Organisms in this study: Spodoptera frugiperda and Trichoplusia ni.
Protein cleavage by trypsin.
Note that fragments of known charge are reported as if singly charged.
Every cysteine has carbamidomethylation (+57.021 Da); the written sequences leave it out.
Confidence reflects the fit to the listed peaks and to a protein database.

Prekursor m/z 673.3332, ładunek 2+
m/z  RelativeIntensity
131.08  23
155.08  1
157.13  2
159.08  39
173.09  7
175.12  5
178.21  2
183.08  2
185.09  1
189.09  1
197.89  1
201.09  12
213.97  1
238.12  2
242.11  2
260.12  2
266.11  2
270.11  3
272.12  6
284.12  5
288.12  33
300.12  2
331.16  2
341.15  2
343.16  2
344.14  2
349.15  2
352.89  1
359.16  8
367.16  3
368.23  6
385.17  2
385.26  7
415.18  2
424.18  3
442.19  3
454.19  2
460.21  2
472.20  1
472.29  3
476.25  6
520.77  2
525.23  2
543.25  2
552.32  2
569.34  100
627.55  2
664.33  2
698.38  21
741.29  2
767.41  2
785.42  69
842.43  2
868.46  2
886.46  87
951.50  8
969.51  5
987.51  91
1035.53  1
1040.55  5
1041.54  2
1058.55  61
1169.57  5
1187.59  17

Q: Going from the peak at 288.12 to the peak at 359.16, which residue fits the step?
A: Observed 71.04, residue mass 71.04, matched to alanine (A).

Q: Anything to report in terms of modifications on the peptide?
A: None to report.

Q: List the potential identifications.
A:
#1 SAEATTSEPSPLR (almost certain)

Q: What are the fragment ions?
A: y1 (175.12) | y3 (385.26) | y4 (472.29) | y5 (569.34) | y6 (698.38) | y7 (785.42) | y8 (886.46) | y9 (987.51) | y10 (1058.55) | y11 (1187.59) | b2 (159.08) | b3 (288.12) | b4 (359.16) | b5 (460.21) | y3-NH3 (368.23) | y5-NH3 (552.32) | y7-H2O (767.41) | y8-H2O (868.46) | y10-H2O(2+) (520.77) | y11-H2O (1169.57) | b3-H2O (270.11) | b4-H2O (341.15) | b5-H2O (442.19) | a2 (131.08) | a3 (260.12) | a4 (331.16) | precursor-H2O(2+) (664.33) | int. AT-H2O (155.08) | int. AT (173.09) | int. AE-H2O (183.08) | int. PS (185.09) | int. TS (189.09) | int. AE (201.09) | int. AEA (272.12) | int. TSEP (415.18)

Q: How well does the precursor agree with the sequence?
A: m/z calculated: 673.3333. Resulting error: -0.2 ppm.